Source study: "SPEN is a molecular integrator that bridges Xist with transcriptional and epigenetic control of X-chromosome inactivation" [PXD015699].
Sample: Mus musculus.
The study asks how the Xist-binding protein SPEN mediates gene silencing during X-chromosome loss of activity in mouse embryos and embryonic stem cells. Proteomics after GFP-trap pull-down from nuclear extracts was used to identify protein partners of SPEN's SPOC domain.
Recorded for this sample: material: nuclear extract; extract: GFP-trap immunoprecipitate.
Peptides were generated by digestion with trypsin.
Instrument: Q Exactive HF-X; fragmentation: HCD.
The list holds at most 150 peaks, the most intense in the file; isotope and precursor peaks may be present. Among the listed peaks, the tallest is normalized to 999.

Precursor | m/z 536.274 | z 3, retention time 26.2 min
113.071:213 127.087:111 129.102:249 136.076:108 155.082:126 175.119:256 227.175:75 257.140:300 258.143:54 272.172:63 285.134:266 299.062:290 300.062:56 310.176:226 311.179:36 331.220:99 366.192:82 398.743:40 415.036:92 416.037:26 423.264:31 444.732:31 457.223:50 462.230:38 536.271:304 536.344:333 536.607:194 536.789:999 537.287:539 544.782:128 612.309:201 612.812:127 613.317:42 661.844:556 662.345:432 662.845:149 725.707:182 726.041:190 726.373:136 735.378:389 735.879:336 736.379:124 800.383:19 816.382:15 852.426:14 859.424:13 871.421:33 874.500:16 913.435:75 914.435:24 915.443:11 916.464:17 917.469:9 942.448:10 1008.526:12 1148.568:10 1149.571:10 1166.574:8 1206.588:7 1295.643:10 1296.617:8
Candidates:
  HFVGPRPPQETGER: 99%
Modified residues: none
Formula: C70H107N23O21
Bonds covered: 7 of 13
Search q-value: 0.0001
Protein's organism: Mus musculus
Measured neutral mass: 1605.800 Da
Residues whose order the peaks leave open: G4-R6, P8-E10, T11-E13
Peak assignments: 175.119 is y1, 462.230 is y4, 816.382 is y7, 913.435 is y8, 457.223 is y8++, 612.309 is y11++, 661.844 is y12++, 735.378 is y13++, 285.134 is b2, 1148.568 is y10-H2O, 1149.571 is y10-NH3, 1206.588 is y11-NH3, 366.192 is b3-H2O, 257.140 is a2, 536.271 is precursor+++, 127.087 is internal-GP-CO, 155.082 is internal-GP, 258.143 is a2 iso1, 536.607 is precursor+++ iso1, 612.812 is y11++ iso1, 613.317 is y11++ iso2, 662.345 is y12++ iso1, 662.845 is y12++ iso2, 735.879 is y13++ iso1, 736.379 is y13++ iso2, 914.435 is y8 iso1, 915.443 is y8 iso2